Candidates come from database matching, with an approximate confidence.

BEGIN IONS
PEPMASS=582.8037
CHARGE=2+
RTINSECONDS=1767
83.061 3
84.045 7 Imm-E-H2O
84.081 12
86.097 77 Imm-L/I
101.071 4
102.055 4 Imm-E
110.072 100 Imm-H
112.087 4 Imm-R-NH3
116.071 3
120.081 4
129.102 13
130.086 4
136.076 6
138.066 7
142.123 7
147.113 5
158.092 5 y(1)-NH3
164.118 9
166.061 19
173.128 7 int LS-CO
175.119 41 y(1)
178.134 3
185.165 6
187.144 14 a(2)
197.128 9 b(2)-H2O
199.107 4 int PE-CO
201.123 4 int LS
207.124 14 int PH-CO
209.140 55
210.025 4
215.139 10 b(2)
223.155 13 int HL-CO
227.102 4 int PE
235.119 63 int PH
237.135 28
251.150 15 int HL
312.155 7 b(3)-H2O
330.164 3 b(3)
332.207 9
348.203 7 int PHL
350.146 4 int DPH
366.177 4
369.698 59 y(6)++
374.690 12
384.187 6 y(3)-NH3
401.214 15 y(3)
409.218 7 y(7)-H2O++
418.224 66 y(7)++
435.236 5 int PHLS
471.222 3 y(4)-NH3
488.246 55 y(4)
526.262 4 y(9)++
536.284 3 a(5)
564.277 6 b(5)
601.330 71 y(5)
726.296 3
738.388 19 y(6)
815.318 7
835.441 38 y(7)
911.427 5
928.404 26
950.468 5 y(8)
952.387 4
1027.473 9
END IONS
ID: ITDPHLSPER (99%)
PTMs: none
Monoisotopic mass: 1163.5935 Da
Matched intensity: 74%
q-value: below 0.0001
From protein: Inactive ribonuclease-like protein 9 (JEQ12_017984, A0A836D054)
Taxon: Ovis aries
Neutral mass: 1163.593 Da

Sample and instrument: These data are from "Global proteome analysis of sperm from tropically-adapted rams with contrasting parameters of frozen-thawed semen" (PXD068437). The sample was taken from Ovis aries. Experimental condition: strain: hair sheep. Cleaved with trypsin. Data were collected on Q Exactive Plus.